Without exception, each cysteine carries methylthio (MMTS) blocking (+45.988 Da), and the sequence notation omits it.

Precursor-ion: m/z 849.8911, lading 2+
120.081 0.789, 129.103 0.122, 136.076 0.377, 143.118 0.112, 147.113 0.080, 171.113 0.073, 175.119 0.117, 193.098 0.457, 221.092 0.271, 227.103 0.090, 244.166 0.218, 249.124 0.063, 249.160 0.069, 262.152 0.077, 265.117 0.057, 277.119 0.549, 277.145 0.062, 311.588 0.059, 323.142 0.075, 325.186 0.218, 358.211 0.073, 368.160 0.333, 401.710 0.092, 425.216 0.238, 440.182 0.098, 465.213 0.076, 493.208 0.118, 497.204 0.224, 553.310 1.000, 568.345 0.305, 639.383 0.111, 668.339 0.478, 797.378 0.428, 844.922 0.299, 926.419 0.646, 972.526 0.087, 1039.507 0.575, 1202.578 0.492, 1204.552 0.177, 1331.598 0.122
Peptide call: GYFEYIEEDKYSR - very high, 99%
Calculated monoisotopic mass: 1697.7573 Da; Mass error: +6.1 ppm; Share of listed intensity explained: 73%; Bond coverage: 11 of 12; Protein: Heterogeneous nuclear ribonucleoprotein U (Hnrnpu, Q3TWN5); Residues: 232-244; Order taken from the database: G1-Y2
Interpreted peaks: 553.310 -> y4, 120.081 -> F immonium, 926.419 -> y7, 1039.507 -> y8, 277.119 -> int(FE), 1202.578 -> y9, 668.339 -> y5, 193.098 -> a2, 797.378 -> y6, 136.076 -> Y immonium, 368.160 -> b3, 221.092 -> b2, 425.216 -> y3, 497.204 -> b4, 175.119 -> y1, 440.182 -> int(YFE), 262.152 -> y2, 249.124 -> int(FE-CO)

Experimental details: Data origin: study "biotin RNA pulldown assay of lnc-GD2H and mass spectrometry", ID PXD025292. The sample derives from Mus musculus. The study asks which proteins bind the long non-coding RNA lnc-GD2H in mouse C2C12 myoblasts. Biotinylated lnc-GD2H RNA made by in vitro transcription was incubated with C2C12 protein extract and pulled down with streptavidin beads. A gel band differing from the antisense control was excised for MS identification. Recorded for this sample: strain: C2C12; material: myoblast cell protein extract; treatment: biotinylated lnc-GD2H RNA pulldown; extract: streptavidin RNA pulldown, excised gel band. Enzyme used for proteolysis: trypsin. Acquisition was done on Q Exactive.